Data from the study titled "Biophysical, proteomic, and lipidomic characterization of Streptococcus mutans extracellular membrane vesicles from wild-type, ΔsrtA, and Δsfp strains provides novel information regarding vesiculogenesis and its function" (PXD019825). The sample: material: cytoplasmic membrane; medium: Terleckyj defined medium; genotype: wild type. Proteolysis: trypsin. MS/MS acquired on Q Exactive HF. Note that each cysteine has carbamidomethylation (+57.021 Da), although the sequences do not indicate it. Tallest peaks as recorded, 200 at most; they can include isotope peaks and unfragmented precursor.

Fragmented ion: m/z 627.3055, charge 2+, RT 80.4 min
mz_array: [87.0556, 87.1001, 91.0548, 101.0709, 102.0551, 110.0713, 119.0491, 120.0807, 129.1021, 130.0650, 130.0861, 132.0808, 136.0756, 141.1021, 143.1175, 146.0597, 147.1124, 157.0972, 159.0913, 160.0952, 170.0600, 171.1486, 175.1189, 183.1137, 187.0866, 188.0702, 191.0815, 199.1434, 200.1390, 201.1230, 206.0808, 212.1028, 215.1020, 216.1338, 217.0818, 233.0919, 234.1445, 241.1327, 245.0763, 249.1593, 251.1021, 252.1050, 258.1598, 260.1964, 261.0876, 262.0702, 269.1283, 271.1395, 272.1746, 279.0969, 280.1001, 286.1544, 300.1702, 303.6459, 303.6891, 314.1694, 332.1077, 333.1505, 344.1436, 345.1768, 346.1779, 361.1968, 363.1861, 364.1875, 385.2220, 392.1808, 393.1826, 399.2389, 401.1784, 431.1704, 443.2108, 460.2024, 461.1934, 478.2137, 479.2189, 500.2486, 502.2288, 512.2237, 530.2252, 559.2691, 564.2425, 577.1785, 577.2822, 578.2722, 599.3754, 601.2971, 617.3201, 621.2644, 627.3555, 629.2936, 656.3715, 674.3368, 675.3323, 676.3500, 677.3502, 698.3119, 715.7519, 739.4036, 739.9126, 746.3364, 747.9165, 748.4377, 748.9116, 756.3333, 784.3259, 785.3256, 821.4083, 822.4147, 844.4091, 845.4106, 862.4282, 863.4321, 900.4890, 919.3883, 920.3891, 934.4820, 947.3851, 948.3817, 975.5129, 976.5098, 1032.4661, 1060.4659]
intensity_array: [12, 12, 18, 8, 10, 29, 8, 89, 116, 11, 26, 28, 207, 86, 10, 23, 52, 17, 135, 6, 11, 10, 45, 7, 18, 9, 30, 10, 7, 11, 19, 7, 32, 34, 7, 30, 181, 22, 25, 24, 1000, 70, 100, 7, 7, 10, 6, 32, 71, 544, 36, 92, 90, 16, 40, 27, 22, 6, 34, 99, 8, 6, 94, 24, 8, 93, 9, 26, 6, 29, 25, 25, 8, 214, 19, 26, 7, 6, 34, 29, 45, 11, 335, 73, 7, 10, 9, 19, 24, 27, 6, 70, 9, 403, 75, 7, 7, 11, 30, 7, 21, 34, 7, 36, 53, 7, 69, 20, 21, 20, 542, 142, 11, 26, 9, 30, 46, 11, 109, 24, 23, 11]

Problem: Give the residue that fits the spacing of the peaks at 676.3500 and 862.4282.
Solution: The separation is 186.0782, consistent with tryptophan (W) at residue mass 186.0793.

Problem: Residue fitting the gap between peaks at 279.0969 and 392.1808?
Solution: For a gap of 113.0839, the match is leucine or isoleucine (L/I), with residue mass 113.0841.

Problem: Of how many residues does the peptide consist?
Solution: Peptide length = 10 residues.

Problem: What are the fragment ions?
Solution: 147.11 y1 +K | 234.14 y2 +S | 363.19 y3 +E | 478.21 y4 +D | 577.28 y5 +V | 676.35 y6 +V | 862.43 y7 +W | 975.51 y8 +I | 279.10 b2 +DY | 392.18 b3 +I | 129.10 y1-H2O | 130.09 y1-NH3 | 216.13 y2-H2O | 345.18 y3-H2O | 460.20 y4-H2O | 559.27 y5-H2O | 261.09 b2-H2O | 251.10 a2 | 171.15 internal-VV-CO | 199.14 internal-VV | 215.10 internal-VD | 217.08 internal-ES | 245.08 internal-DE | 258.16 internal-WV-CO | 272.17 internal-IW-CO | 286.15 internal-WV | 300.17 internal-IW | 314.17 internal-VVD | 332.11 internal-DES | 344.14 internal-VDE | 385.22 internal-WVV | 399.24 internal-IWV | 443.21 internal-VVDE | 500.25 internal-WVVD | 102.06 immonium E | 136.08 immonium Y | 159.09 immonium W | 160.10 immonium W M+1 | 252.11 a2 M+1 | 280.10 b2 M+1 | 346.18 y3-H2O M+1 | 364.19 y3 M+1 | 393.18 b3 M+1 | 479.22 y4 M+1 | 677.35 y6 M+1 | 863.43 y7 M+1 | 976.51 y8 M+1

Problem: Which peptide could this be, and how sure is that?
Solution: DYIWVVDESK
Reliability: high

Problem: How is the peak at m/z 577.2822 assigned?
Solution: Ion y5 is the peak at m/z 577.2822: the last 5 residues (VDESK), charge 1+.